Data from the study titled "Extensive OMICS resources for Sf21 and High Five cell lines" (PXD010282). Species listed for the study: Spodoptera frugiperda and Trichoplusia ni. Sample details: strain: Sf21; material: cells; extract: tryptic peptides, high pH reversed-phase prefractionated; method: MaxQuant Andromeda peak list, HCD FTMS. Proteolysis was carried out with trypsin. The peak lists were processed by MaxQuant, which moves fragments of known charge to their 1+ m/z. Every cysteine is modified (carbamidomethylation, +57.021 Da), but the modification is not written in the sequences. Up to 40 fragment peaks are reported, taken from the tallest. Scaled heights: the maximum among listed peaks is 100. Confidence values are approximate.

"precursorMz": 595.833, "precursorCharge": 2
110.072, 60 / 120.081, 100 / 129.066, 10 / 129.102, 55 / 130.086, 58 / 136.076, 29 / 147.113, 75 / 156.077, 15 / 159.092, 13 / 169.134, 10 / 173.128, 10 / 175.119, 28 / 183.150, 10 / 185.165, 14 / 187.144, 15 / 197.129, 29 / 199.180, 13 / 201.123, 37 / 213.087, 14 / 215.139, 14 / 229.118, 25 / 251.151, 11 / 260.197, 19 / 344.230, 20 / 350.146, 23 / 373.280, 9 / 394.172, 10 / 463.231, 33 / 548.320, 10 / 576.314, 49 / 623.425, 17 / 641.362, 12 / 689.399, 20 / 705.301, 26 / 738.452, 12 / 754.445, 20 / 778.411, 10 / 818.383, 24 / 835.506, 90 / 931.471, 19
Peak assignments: y1 = 147.113, y2 = 260.197, y3 = 373.280, y5 = 623.425, y6 = 738.452, y7 = 835.506, b6 = 705.301, b7 = 818.383, b8 = 931.471, y1-H2O = 129.102, y1-NH3 = 130.086, a2 = 197.129, int(PD) = 213.087, int(HL) = 251.151, int(PDH) = 350.146, int(PDHL) = 463.231, int(PDHLL) = 576.314, int(PDHLLI) = 689.399, H immonium = 110.072
Peptide matches:
  [Gln->pyro-Glu]-QIMPDHLLIK (confidence 99%)
Formula: C55H91N13O14S
Backbone bonds with an ion: 7 of 9
Stretches of unproven order: Q1-M3